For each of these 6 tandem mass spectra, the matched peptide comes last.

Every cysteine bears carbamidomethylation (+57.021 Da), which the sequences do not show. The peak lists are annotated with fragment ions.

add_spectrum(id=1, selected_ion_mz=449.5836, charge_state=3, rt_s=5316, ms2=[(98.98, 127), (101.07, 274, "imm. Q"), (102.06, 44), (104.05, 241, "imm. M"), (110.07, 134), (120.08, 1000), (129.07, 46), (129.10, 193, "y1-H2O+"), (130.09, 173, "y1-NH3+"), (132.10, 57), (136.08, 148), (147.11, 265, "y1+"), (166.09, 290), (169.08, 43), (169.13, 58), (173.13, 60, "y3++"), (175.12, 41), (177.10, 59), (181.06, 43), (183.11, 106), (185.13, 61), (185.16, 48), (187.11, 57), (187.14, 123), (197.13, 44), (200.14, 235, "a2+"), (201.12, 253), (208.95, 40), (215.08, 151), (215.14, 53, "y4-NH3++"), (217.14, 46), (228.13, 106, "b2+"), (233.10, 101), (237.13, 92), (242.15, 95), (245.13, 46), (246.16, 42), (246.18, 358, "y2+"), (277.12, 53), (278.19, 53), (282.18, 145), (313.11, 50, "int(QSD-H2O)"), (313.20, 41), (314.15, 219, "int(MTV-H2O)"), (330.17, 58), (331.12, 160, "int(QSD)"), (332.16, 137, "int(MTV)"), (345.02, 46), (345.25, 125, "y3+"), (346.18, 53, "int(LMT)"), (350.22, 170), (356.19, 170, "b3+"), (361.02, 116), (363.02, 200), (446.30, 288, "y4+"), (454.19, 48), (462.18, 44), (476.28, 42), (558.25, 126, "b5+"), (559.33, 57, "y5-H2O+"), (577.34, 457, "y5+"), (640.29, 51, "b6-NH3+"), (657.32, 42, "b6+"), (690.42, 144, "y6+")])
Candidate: NLQSDVLMTVVK - 99%
Modifications: none
From protein: ATP-dependent DNA/RNA helicase DHX36 (DHX36, Q9H2U1)

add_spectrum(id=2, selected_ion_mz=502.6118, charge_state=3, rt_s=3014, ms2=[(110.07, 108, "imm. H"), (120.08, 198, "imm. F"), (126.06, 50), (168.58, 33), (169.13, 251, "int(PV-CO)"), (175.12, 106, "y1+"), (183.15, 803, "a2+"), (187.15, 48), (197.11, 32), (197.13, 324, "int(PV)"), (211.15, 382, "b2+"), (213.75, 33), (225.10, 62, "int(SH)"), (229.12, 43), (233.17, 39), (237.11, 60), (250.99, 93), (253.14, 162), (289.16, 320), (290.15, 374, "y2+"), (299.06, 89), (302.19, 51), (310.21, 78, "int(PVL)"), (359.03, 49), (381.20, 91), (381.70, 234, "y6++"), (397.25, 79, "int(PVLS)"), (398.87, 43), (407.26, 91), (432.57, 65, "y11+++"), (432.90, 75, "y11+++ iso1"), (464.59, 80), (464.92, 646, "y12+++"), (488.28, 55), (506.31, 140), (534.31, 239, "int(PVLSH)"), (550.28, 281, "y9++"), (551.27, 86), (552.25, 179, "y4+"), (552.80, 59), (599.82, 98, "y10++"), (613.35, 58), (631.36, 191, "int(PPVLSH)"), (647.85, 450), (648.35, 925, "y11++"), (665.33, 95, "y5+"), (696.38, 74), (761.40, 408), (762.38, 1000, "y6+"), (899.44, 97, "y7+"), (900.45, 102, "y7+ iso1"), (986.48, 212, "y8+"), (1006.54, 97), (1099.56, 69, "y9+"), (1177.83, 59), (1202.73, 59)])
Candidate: LPPVLSHPIFDN[+0.9840]R - 99%
Modifications: deamidation on N12
From protein: Transcription factor p65 (RELA, Q04206)

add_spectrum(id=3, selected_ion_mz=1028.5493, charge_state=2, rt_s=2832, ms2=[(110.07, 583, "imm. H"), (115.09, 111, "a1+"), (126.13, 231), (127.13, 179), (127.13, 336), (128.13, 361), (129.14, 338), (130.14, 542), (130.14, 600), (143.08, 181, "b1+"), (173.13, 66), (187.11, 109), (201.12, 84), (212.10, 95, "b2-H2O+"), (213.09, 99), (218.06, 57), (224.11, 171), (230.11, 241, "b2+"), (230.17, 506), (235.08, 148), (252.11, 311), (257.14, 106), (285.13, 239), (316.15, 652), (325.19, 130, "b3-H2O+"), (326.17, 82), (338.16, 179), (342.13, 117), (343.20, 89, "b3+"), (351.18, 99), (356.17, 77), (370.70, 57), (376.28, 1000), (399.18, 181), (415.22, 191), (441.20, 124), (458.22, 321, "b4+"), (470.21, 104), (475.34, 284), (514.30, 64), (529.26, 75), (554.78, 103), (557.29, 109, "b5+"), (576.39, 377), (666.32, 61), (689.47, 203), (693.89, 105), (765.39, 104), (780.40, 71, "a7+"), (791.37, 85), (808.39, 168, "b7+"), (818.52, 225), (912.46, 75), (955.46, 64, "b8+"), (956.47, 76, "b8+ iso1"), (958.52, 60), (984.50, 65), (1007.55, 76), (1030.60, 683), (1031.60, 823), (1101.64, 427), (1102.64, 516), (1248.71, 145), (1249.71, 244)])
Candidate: [+43.0058]-VSLDVNHFAPDELTVKTK - 90%
Modifications: carbamylation on the N-terminus
From protein: Heat shock protein beta-1 (HSPB1, P04792)

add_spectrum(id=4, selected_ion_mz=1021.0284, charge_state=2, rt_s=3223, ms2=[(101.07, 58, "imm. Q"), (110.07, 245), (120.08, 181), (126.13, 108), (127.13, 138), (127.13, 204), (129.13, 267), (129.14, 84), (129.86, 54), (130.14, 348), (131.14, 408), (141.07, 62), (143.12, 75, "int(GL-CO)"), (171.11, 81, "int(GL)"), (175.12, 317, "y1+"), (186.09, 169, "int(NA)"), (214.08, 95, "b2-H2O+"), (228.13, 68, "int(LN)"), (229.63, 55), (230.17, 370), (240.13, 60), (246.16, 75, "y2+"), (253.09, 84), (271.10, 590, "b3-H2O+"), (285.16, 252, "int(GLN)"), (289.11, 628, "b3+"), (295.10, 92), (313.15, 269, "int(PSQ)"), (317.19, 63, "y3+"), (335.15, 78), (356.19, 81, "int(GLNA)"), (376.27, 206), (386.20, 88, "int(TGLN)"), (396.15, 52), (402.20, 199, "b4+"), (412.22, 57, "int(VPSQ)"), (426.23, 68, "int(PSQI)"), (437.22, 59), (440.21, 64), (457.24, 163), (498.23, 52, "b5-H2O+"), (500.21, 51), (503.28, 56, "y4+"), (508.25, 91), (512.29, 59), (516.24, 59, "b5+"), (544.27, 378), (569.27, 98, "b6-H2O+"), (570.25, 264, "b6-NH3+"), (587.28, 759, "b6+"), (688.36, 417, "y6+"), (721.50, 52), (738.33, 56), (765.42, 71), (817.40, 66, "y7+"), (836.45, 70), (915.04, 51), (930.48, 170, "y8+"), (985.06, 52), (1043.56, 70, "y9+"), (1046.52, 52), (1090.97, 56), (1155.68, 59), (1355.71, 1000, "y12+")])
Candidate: [+43.0058]-STGLNAVPSQILEGQWAAR - 99%
Modifications: carbamylation on the N-terminus
From protein: Integrin alpha-V (ITGAV, P06756)

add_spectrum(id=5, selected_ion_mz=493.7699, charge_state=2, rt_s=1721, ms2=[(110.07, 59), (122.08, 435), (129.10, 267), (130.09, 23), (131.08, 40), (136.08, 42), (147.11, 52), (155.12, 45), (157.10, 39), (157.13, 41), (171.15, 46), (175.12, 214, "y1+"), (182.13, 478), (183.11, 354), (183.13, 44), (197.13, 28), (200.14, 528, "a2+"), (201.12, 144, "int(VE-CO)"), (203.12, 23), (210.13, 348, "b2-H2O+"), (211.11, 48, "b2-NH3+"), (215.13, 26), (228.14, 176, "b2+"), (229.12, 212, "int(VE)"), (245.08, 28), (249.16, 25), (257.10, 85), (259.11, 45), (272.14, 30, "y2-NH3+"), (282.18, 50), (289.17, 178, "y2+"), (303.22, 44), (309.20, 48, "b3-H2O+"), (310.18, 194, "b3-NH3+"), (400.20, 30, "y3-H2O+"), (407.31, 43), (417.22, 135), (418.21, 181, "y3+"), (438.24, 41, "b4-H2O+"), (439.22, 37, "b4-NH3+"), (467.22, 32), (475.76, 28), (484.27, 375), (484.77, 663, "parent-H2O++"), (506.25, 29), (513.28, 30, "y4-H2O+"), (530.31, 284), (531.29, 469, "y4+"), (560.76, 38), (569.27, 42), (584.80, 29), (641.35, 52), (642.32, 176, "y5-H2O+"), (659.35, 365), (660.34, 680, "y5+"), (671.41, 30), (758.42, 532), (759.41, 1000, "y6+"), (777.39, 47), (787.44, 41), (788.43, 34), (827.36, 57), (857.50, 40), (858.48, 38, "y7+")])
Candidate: QVVELQ[+0.9840]NR - 95%
Modifications: deamidation on Q6
From protein: Protein Hook homolog 3 (HOOK3, Q86VS8)

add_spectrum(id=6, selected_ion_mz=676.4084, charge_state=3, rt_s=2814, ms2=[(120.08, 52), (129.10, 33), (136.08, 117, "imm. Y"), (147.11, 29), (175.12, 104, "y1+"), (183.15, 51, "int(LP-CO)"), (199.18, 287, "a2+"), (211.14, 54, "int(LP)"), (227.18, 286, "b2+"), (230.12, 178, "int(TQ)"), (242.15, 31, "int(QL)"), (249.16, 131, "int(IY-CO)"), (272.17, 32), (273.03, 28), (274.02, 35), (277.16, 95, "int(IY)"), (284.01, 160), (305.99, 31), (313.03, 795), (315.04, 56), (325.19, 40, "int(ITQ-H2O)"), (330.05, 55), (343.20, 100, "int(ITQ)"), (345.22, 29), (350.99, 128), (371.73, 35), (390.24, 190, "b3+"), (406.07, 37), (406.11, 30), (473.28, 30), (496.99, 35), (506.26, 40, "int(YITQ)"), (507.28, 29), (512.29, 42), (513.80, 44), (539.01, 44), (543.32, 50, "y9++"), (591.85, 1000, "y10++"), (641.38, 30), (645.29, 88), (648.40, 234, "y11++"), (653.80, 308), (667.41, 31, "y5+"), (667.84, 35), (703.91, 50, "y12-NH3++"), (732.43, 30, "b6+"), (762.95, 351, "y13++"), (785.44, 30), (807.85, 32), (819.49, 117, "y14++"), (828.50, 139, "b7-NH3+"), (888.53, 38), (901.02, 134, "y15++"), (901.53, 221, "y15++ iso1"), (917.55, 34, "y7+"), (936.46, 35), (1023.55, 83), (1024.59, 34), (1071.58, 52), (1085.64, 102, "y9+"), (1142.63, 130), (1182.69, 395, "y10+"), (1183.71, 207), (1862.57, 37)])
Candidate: IIYITQLPPALHHNLKR - 99%
Modifications: none
From protein: Serine/threonine-protein kinase Nek10 (NEK10, Q6ZWH5)

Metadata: Derived from Homo sapiens. Enzyme: trypsin. Fragmentation was done with HCD.